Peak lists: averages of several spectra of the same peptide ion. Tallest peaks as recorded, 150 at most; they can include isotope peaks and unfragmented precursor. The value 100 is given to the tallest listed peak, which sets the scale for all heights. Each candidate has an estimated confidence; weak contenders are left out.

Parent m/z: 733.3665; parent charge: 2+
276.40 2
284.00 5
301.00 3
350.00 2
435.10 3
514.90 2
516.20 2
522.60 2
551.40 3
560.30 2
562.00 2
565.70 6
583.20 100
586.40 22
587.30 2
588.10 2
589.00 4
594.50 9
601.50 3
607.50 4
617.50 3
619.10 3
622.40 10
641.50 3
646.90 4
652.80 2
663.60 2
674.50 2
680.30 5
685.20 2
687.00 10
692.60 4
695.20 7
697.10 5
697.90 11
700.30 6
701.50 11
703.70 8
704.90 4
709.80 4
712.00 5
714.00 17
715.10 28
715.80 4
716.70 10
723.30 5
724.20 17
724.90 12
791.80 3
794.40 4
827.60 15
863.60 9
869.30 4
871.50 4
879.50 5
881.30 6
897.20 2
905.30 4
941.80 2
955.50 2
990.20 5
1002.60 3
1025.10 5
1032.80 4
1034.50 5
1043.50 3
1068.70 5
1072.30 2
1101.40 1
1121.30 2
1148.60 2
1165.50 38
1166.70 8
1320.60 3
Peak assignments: y4 586.40; y6 827.60; y8 1068.70; y9 1165.50; y9^2+ 583.20; b8 1043.50; y9-17 1148.60; b5-17 622.40; b7-17 863.60; parent-18^2+ 724.20; y4 isotope 587.30; y9 isotope 1166.70
Peptide call: WNPQLLQYTM[Oxidation]R
Posterior probability: 0.99
Also possible: n/a
PTMs: oxidation on M10; Formula: C66H100N18O18S; Share of listed intensity explained: 44%; Bond coverage: 5 of 10; Protein: Phosphatidylinositol 4-kinase stt4 (stt4, Q9USR3); Residues: 1404-1414; Taxon: Schizosaccharomyces pombe

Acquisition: Sample organism: Schizosaccharomyces pombe. The method of fragmentation was CID. Fragments were measured at unit resolution, so match them within 0.5 m/z.